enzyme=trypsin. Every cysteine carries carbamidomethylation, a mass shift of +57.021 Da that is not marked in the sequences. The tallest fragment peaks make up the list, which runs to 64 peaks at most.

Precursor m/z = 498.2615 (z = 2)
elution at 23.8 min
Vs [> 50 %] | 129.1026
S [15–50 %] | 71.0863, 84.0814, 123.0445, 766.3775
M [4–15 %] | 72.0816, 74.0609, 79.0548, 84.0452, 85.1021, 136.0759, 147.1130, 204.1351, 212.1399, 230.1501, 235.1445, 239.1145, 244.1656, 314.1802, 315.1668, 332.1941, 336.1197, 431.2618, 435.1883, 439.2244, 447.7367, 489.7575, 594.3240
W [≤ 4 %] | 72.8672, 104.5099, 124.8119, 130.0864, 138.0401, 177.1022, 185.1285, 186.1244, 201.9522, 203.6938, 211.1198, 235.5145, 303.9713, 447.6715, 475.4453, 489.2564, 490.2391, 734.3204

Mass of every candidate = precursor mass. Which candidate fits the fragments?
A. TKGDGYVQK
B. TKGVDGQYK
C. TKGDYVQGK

C = TKGDYVQGK.

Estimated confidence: near certain, 99%
Peak assignments:
- 72.0816: imm(V)
- 74.0609: a1+
- 84.0452: imm(Q-NH3)
- 84.0814: imm(K-NH3)
- 129.1026: y1-H2O+
- 130.0864: y1-NH3+
- 136.0759: imm(Y)
- 147.1130: y1+
- 186.1244: y2-H2O+
- 204.1351: y2+
- 212.1399: b2-H2O+
- 230.1501: b2+
- 314.1802: y3-H2O+
- 315.1668: y3-NH3+
- 332.1941: y3+
- 336.1197: int(GDY)
- 431.2618: y4+
- 435.1883: int(GDYV)
- 439.2244: y8-NH3++
- 447.7367: y8++
- 489.2564: precursor-H2O++
- 594.3240: y5+
- 766.3775: y7+